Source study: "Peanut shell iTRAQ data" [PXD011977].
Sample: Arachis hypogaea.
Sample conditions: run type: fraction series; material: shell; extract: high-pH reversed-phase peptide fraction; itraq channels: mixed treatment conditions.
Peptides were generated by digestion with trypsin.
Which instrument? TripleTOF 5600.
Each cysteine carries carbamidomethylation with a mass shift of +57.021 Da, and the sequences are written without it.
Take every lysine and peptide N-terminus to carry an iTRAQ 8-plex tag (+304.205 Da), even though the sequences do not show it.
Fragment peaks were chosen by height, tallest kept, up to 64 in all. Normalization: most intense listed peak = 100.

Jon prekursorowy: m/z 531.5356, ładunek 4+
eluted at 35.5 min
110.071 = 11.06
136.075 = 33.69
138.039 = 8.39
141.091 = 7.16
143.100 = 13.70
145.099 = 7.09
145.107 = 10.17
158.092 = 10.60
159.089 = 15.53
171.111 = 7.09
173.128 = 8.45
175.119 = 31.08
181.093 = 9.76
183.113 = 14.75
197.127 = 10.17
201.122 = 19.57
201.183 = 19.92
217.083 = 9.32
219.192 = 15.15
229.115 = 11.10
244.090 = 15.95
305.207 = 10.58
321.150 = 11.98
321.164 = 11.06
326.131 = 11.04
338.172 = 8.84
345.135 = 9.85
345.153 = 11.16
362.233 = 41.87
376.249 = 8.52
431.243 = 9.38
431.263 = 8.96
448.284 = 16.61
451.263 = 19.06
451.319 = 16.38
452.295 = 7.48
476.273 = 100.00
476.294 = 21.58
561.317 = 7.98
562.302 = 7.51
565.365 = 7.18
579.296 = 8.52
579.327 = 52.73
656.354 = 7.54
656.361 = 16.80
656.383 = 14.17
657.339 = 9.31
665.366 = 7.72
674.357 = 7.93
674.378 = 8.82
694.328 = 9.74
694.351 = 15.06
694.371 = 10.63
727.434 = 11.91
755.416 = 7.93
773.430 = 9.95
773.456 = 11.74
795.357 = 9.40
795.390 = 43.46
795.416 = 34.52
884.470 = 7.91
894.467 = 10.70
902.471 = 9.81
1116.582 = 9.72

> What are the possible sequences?
GNPTVEVDLVTDQLYR
Est. probability: 0.99
Competing matches: nothing close

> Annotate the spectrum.
175.119,y1
451.263,y3
579.327,y4
694.351,y5
795.390,y6
894.467,y7
362.233,b1
476.273,b2
674.378,b4
773.456,b5
902.471,b6
1116.582,b8
158.092,y1-17
321.150,y2-17
561.317,y4-18
562.302,y4-17
656.361,b4-18
657.339,b4-17
884.470,b6-18
448.284,a2
173.128,TV-28 internal
183.113,TV-18 internal
201.122,TV internal
217.083,TD internal
244.090,DQ internal
136.075,imm Y